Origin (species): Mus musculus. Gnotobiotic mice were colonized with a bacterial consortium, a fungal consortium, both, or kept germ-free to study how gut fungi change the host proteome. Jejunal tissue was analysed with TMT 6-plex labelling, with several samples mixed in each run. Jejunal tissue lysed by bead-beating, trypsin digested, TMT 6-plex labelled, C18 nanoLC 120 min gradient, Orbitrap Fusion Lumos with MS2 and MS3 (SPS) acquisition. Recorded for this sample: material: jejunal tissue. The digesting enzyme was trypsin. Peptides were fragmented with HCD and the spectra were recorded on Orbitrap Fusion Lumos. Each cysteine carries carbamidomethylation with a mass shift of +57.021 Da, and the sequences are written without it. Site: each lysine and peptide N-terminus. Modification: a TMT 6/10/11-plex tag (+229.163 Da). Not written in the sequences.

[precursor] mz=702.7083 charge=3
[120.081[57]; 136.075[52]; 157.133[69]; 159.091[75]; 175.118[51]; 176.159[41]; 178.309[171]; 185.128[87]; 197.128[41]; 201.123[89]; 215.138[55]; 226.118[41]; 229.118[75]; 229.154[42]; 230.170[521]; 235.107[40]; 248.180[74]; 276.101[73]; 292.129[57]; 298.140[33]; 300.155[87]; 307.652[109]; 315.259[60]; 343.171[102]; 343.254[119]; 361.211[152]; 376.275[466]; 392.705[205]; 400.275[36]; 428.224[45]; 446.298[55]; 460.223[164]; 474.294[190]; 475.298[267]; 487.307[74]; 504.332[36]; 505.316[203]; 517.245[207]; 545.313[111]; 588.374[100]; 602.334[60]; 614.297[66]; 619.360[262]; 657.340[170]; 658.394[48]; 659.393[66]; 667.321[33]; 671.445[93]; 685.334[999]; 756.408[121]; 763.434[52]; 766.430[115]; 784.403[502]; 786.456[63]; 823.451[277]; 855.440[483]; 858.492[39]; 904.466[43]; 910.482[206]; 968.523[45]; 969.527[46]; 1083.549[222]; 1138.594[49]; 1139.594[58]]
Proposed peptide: DDGPAVAIDLSGFNEK
Certainty: almost certain
Not ruled out: nothing close
Chemical formula: C87[13C]8H150N20[15N]2O31
Calculated monoisotopic mass: 2105.1046 Da
Mass error: -0.7 ppm
Protein match: Plastin-1 (Pls1, Q3V0K9)
Taxon: Mus musculus
Precursor neutral mass: 2105.103 Da
Annotated peaks: 685.334 is b5; 230.170 is whole tag; 784.403 is b6; 855.440 is b7; 376.275 is y1; 823.451 is y5; 619.360 is y3; 1083.549 is b9; 517.245 is b3; 910.482 is y6; 505.316 is y2; 657.340 is a5; 460.223 is b2; 756.408 is a6; 766.430 is y4; 201.123 is internal-LS; 185.128 is internal-AI; 300.155 is internal-AID; 229.118 is internal-ID; 487.307 is y2-H2O; 157.133 is internal-AI-CO; 614.297 is b4; 602.334 is y3-NH3; 1139.594 is y8 iso1; 120.081 is Imm-F; 292.129 is internal-SGF; 1138.594 is y8; 969.527 is b8 iso1; 968.523 is b8; 226.118 is internal-GPA; 667.321 is b5-H2O